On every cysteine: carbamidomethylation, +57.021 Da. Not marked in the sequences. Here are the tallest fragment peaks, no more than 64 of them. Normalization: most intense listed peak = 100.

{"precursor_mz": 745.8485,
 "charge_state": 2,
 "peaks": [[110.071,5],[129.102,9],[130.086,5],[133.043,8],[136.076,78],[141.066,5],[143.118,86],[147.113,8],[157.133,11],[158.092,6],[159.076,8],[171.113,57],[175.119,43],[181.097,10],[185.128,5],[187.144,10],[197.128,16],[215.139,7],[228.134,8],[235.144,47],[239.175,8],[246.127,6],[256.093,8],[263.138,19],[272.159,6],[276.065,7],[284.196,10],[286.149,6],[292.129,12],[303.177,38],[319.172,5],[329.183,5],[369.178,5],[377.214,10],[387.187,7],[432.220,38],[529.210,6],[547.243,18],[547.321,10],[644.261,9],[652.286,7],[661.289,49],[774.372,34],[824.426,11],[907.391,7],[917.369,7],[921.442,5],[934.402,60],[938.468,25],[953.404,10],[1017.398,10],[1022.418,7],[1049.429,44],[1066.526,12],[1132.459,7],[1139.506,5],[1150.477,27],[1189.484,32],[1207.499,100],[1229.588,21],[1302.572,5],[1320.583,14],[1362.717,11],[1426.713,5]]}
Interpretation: GIIGTDCLNDEQR, probability 0.99
Chemical formula: C59H99N19O24S
Precursor error: -0.4 ppm
Explained intensity: 63%
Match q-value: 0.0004
Order not fixed by the main ion series: G1-I2
Annotated peaks:
133.043 → immonium C(cam)
141.066 → GT-H2O internal
143.118 → a2
158.092 → y1-NH3
159.076 → GT internal
171.113 → b2
175.119 → y1
228.134 → LN internal
272.159 → IGT internal
276.065 → DC internal
284.196 → b3
286.149 → y2-NH3
303.177 → y2
387.187 → IGTD internal
432.220 → y3
547.243 → y4
644.261 → y5-NH3
652.286 → y11-NH3^2
661.289 → y5
774.372 → y6
917.369 → y7-NH3
934.402 → y7
1049.429 → y8
1132.459 → y9-H2O
1150.477 → y9
1189.484 → y10-H2O
1207.499 → y10
1302.572 → y11-H2O
1320.583 → y11

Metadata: Organisms in this study: Spodoptera frugiperda and Trichoplusia ni. The protease used was trypsin. Where isotope peaks gave a fragment's charge, it was converted to its singly charged m/z.